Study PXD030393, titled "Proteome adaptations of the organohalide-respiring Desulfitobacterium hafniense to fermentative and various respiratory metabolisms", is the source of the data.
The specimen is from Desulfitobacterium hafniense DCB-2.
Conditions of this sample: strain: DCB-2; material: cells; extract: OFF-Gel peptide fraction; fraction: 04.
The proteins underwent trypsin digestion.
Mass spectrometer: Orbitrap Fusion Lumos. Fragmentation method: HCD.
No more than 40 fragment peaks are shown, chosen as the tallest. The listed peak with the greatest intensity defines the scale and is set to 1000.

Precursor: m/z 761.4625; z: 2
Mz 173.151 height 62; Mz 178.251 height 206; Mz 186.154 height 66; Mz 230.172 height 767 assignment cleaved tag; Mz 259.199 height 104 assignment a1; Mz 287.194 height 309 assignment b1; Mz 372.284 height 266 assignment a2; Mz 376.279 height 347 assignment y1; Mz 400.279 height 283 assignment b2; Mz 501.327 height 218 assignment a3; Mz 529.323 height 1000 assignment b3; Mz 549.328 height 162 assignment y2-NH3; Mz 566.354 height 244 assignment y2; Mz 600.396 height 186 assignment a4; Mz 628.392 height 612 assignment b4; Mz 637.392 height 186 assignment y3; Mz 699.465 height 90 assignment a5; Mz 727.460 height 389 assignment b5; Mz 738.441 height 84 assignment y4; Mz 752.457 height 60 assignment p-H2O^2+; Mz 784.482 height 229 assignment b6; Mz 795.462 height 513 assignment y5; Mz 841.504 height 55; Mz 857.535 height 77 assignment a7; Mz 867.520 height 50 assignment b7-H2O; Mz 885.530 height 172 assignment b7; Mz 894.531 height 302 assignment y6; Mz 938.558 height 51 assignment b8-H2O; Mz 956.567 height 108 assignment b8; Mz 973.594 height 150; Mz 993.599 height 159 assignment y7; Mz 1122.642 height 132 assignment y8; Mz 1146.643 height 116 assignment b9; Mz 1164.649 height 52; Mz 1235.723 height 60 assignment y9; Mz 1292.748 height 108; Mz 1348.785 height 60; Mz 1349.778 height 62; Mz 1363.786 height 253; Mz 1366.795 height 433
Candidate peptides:
1) (+229.16)-GIEVVGTAW(+3.99)K(+229.16) (high)
Modifications: a TMT 6/10/11-plex tag on the N-terminus, oxidation to kynurenine on W9 and a TMT 6/10/11-plex tag on K10; Molecular formula: C64[13C]8H118N14[15N]2O19; Calculated monoisotopic mass: 1520.8968 Da; Cleavages seen: 9 of 9; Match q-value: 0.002; From protein: Corrinoid protein DSY3155 (DSY3155, Q24SP8); Taxon: Desulfitobacterium hafniense; Neutral mass: 1520.910 Da